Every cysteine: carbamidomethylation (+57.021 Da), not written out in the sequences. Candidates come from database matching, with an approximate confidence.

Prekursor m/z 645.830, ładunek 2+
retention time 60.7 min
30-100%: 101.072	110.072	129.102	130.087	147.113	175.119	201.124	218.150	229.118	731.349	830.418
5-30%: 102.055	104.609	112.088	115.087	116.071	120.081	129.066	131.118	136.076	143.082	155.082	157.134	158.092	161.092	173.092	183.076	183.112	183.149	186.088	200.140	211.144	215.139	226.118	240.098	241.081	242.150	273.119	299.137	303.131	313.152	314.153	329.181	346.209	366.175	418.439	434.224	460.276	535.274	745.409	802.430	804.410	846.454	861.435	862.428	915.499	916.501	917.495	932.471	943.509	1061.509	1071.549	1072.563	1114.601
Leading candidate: TSNAATPLTTADK (0.95)
Chemical formula: C53H91N15O22
Intensity explained: 26%
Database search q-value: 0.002
Peptide ends: one end was not made by the enzyme
Order not shown by the fragments: T1-N3, P7-L8, T10-D12
Marked peaks: 147.113 = y1 | 434.224 = y4 | 535.274 = y5 | 745.409 = y7 | 846.454 = y8 | 917.495 = y9 | 303.131 = b3 | 129.102 = y1-H2O | 130.087 = y1-NH3 | 161.092 = a2

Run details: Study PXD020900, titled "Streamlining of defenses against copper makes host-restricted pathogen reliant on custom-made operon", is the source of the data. The sample was taken from Bordetella bronchiseptica. Experimental condition: material: cells; medium: Stainer-Scholte medium. The protein sample was treated with trypsin for digestion. MS instrument: Q Exactive.